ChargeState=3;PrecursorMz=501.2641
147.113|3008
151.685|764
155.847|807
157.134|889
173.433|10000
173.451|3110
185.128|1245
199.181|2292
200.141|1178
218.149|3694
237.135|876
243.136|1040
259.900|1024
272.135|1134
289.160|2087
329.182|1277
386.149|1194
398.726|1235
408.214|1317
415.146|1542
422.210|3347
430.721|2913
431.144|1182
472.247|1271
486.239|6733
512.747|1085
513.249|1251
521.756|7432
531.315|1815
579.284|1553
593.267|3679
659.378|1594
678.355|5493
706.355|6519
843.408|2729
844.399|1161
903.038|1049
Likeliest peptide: unidentified

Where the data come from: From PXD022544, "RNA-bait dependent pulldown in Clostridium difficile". The specimen is from Clostridioides difficile 630. Sample conditions: strain: 630; material: cell lysate; extract: RNA-bait pull-down eluate (streptavidin beads). Proteolysis: trypsin. Fragmentation: HCD; instrument: Orbitrap Fusion.